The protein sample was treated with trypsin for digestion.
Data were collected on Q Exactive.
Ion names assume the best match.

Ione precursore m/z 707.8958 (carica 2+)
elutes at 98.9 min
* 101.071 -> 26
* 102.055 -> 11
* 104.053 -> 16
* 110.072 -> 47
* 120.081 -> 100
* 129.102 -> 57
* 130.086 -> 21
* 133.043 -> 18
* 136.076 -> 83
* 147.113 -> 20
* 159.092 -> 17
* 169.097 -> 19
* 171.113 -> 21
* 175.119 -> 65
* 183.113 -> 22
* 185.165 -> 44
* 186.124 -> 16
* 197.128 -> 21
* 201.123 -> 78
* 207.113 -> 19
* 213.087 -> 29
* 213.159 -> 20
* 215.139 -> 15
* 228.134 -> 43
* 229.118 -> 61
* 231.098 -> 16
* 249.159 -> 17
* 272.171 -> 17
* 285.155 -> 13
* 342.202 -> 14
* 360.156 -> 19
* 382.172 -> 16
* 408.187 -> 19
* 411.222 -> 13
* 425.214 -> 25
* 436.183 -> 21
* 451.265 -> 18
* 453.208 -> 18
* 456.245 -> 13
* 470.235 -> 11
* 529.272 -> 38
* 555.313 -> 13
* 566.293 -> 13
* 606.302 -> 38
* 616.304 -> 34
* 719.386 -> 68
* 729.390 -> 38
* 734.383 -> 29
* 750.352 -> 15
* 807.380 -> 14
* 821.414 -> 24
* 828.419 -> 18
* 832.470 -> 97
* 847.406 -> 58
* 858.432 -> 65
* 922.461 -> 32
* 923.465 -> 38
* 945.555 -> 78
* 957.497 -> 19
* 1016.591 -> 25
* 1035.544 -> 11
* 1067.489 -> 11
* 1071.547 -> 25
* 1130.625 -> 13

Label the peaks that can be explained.
* 104.053 = M immonium
* 171.113 = b2
* 175.119 = y1
* 285.155 = b3
* 382.172 = b4-NH3
* 453.208 = b5-NH3
* 470.235 = b5
* 566.293 = b6-NH3
* 606.302 = y5
* 719.386 = y6
* 832.470 = y7
* 945.555 = y8
* 1016.591 = y9
* 1130.625 = y10

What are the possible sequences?
  LGNNALLLNSVMR: 99%
Apparently also in the isolation window: DLLNVELSPGAER [z=2] - b2 229.118, b3 342.202, b4 456.245, y5 529.272, b5 555.313, y6 616.304, y7 729.390, y8 858.432, y9 957.497, y10 1071.547